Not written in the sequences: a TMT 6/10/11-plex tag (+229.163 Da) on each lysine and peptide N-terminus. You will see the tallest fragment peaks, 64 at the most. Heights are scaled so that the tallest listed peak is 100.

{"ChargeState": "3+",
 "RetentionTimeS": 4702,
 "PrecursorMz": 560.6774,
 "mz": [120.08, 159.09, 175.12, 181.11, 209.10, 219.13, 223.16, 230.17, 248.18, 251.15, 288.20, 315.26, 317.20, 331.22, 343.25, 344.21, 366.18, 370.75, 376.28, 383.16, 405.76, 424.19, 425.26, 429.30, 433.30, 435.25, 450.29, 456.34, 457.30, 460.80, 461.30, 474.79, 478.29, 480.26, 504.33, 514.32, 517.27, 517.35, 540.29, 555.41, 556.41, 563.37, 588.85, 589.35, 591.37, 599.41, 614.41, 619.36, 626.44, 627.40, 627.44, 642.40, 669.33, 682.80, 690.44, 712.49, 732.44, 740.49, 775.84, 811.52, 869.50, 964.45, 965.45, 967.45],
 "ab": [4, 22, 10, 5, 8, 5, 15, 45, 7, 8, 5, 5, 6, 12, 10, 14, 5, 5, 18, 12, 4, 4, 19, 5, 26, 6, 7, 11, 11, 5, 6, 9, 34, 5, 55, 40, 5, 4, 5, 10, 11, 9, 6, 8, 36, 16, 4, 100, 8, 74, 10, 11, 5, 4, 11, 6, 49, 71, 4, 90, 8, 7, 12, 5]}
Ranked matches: {"NIGILAHIDAGK": 0.99}
Monoisotopic mass: 1679.0136 Da
Mass error: -1.9 ppm
Intensity explained: 65%
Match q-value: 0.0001
Protein match: Ribosome-releasing factor 2, mitochondrial (mRRF2, Q9VCX4)
Protein positions: 35-46
Organism: Drosophila melanogaster
Order not fixed by the main ion series: none
Annotation: 181.11 AH-CO internal, 209.10 AH internal, 223.16 HI-CO internal, 230.17 tag ion, 251.15 HI internal, 344.21 b1, 366.18 HID internal, 376.28 y1, 429.30 a2, 433.30 y2, 435.25 y6²⁺, 457.30 b2, 474.79 b7²⁺, 504.33 y3, 514.32 b3, 588.85 b9²⁺, 599.41 a4, 619.36 y4, 627.40 b4, 712.49 a5, 732.44 y5, 740.49 b5, 811.52 b6, 869.50 y6

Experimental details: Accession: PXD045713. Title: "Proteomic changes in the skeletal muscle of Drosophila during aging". Organism: Drosophila melanogaster. The peptides come from proteins digested with trypsin. The instrument was Orbitrap Fusion, and the fragmentation method was HCD.